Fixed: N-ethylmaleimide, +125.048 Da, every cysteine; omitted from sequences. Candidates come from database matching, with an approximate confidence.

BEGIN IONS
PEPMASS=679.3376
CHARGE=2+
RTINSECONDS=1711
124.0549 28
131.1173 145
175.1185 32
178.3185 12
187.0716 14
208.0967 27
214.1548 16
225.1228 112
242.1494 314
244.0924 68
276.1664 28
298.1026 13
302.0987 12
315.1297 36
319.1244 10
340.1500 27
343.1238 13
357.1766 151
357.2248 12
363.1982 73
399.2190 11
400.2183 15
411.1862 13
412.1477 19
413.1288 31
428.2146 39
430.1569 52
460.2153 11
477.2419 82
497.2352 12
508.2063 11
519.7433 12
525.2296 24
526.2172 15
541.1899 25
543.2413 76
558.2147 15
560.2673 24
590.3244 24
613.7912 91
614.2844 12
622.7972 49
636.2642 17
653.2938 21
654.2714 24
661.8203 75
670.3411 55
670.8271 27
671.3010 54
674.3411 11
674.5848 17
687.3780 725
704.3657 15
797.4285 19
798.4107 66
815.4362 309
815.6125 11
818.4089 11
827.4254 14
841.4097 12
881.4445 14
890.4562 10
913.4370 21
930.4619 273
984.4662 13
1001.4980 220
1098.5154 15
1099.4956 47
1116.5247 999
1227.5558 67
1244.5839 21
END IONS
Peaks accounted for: {"y1 +R": 175.1185, "y2 +T": 276.1664, "y3 +S": 363.1982, "y4 +N": 477.2419, "y5 +L": 590.3244, "y6 +P": 687.3780, "y7 +Q": 815.4362, "y8 +D": 930.4619, "y9 +A": 1001.4980, "y10 +D": 1116.5247, "y11 +Q": 1244.5839, "y11(2+)": 622.7972, "b2 +LQ": 242.1494, "b3 +D": 357.1766, "b4 +A": 428.2146, "b5 +D": 543.2413, "b6 +Q": 671.3010, "y4-NH3": 460.2153, "y7-H2O": 797.4285, "y7-NH3": 798.4107, "y7-H2O(2+)": 399.2190, "y8-NH3": 913.4370, "y9-NH3": 984.4662, "y10-H2O": 1098.5154, "y10-NH3": 1099.4956, "y11-NH3": 1227.5558, "y11-H2O(2+)": 613.7912, "y11-NH3(2+)": 614.2844, "b2-NH3": 225.1228, "b3-NH3": 340.1500, "b4-NH3": 411.1862, "b5-H2O": 525.2296, "b5-NH3": 526.2172, "b6-H2O": 653.2938, "b6-NH3": 654.2714, "a2": 214.1548, "a4": 400.2183, "parent-NH3(2+)": 670.8271, "internal DA": 187.0716, "internal QD": 244.0924, "internal DAD": 302.0987, "internal QDA": 315.1297, "internal QDAD": 430.1569}
Best candidate: LQDADQPLNSTR (confidence 99%)
Mods: none; Matched intensity: 87%; Cleavages seen: 11 of 11; Observed mass: 1356.661 Da

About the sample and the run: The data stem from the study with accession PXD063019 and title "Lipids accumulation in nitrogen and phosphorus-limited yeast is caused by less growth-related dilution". Species in the dataset: Yarrowia lipolytica and Rhodotorula toruloides. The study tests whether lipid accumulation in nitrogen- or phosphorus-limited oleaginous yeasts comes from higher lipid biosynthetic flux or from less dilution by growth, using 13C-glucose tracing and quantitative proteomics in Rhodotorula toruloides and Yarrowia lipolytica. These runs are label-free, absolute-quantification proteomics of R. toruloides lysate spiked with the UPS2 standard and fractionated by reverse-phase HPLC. Digested with trypsin. For these spectra the fragmentation method was HCD.